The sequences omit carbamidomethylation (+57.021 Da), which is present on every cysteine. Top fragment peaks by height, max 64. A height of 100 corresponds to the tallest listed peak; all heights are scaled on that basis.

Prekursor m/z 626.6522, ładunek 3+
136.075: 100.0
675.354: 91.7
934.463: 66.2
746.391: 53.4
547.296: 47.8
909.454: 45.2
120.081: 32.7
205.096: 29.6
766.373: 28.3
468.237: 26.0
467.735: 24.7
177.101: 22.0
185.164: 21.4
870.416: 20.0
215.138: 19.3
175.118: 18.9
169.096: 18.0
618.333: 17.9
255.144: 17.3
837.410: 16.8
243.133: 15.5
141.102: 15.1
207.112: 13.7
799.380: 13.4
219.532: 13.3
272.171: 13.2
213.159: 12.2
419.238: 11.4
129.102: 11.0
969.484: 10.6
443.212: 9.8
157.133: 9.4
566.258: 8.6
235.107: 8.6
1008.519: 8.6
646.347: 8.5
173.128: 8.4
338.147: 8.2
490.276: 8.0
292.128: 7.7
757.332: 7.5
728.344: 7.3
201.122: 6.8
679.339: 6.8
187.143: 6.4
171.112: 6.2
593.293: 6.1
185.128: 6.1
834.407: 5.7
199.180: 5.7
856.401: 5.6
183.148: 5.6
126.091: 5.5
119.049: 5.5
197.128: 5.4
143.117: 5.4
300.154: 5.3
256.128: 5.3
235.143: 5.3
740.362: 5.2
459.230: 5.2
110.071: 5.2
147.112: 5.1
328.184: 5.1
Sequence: IEEALGDAAVYAGAGAFPR
Estimated probability: 99%
PTMs: none; Molecular formula: C84H128N22O27; Calculated monoisotopic mass: 1876.9319 Da; Intensity explained: 58%; Backbone bonds with an ion: 14 of 18; Order taken from the database: I1-E2, E3-A4, L5-D7
Ions assigned:
120.081  F immonium
136.075  Y immonium
143.117  internal LG-CO
157.133  internal AL-CO
171.112  internal LG
175.118  y1+
185.128  internal AL
207.112  internal YA-CO
215.138  a2+
235.107  internal YA
243.133  b2+
255.144  y2-NH3+
272.171  y2+
292.128  internal YAG
419.238  y3+
443.212  b4+
490.276  y4+
547.296  y5+
618.333  y6+
675.354  y7+
728.344  b7+
746.391  y8+
799.380  b8+
870.416  b9+
909.454  y9+
969.484  b10+
1008.519  y10+

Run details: Sample details: organism: Homo sapiens; material: ancient dental calculus; protein fraction: insoluble (GuHCl). Proteins were digested with trypsin.